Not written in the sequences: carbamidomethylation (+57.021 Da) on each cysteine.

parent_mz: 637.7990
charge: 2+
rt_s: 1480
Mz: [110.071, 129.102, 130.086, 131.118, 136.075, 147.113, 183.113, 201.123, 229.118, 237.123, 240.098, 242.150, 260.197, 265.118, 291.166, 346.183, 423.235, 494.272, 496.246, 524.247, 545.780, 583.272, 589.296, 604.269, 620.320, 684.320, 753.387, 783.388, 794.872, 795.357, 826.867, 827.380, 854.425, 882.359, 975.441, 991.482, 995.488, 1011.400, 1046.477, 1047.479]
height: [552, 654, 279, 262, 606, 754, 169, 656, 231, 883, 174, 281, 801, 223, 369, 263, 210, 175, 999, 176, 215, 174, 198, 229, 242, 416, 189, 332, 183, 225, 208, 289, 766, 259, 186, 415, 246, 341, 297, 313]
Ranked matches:
  EVAYQTGDYTK	99%
Formula: C56H83N13O21
Interpreted peaks:
147.113,y1 +K
583.272,y5
684.320,y6 +T
975.441,y8 +YQ
1046.477,y9 +A
229.118,b2 +EV
129.102,y1-H2O
130.086,y1-NH3
795.357,y7-NH3
201.123,a2
136.075,immonium Y
1047.479,y9 isotope

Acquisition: The sample analysed here came from Prevotella intermedia ATCC 25611 = DSM 20706. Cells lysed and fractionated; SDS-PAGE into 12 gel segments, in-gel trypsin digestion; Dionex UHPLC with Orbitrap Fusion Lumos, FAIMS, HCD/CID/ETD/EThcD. Experimental condition: strain: ATCC 25611. Proteolysis was carried out with trypsin. Mass spectrometer used: Orbitrap Fusion Lumos.